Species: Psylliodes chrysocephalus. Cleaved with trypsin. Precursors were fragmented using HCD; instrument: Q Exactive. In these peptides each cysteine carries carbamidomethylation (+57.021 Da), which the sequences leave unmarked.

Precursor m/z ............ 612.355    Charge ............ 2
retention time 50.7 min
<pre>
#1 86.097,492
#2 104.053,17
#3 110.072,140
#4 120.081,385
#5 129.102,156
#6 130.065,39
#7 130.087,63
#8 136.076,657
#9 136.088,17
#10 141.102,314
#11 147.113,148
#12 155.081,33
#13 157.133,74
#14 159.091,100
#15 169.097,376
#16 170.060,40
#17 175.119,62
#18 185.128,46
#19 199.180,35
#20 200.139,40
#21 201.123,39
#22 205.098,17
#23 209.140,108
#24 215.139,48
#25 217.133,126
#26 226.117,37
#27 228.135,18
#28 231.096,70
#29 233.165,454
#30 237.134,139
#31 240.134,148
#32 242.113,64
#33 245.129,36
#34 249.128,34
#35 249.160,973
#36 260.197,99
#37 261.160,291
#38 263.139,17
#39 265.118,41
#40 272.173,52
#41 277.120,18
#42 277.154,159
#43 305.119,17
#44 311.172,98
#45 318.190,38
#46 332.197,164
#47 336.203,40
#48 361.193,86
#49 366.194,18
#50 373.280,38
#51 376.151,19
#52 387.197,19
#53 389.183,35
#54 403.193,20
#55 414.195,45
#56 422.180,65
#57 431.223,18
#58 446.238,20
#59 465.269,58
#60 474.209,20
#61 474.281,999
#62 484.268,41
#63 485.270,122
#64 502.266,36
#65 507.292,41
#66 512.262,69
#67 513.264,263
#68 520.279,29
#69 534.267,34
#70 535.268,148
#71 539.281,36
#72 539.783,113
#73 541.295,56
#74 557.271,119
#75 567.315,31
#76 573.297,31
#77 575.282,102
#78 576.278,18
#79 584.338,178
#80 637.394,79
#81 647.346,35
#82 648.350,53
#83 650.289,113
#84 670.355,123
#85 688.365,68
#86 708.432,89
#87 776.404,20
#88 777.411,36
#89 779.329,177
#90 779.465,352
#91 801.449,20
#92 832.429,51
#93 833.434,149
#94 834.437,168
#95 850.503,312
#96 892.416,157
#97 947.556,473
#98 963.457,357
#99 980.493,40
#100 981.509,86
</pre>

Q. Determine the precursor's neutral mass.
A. 1222.695 Da, calculated as (m/z − 1.00728) × 2.

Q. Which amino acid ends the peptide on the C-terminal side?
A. K, lysine.

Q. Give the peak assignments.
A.
ion	m/z
y1	147.113
y2	260.197
y3	373.280
y5	637.394
y6	708.432
y7	779.465
y8	850.503
y9	947.556
y9 2+	474.281
b2	277.154
y1-H2O	129.102
y1-NH3	130.087
a2	249.160
int(PA-CO)	141.102
int(PA)	169.097
int(TI)	215.139
int(PAA)	240.134
int(YT)	265.118
int(PAAA)	311.172
int(PAAAYT)	575.282
Imm-L/I	86.097
Imm-Y	136.076

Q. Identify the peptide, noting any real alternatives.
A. YIPAAAYTILK (confidence 99%)